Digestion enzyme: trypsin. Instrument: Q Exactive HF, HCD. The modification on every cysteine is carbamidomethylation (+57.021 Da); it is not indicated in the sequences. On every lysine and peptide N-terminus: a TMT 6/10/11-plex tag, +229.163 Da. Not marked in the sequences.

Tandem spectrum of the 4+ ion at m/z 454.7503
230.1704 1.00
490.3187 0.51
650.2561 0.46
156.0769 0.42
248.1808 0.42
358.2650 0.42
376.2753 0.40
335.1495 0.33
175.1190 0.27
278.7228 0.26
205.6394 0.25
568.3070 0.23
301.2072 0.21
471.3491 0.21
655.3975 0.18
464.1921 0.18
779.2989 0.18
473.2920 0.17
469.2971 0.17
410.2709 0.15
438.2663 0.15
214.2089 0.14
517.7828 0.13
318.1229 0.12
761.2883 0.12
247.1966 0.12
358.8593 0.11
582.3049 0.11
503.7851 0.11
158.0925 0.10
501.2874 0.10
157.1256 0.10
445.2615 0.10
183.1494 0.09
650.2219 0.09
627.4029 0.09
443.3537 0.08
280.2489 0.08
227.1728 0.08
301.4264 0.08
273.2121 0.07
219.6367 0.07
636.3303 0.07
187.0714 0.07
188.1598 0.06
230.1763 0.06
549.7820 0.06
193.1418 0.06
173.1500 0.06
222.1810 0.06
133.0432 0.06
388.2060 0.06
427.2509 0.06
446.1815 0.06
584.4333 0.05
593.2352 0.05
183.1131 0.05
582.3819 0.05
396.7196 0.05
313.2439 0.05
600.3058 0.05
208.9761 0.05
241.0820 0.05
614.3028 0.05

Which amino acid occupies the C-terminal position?
The residue is lysine (K).

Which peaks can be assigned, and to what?
376.2753 is y1 +K | 490.3187 is y2 +N | 301.2072 is b1 +A | 438.2663 is b2 +H | 219.6367 is b2++ | 549.7820 is b7++ | 614.3028 is b8++ +E | 358.2650 is y1-H2O | 473.2920 is y2-NH3 | 636.3303 is b4-CH4SO | 273.2121 is a1 | 410.2709 is a2 | 230.1704 is intact tag

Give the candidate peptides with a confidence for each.
AHM[Oxidation]DRLEEVNK
Match probability: 0.99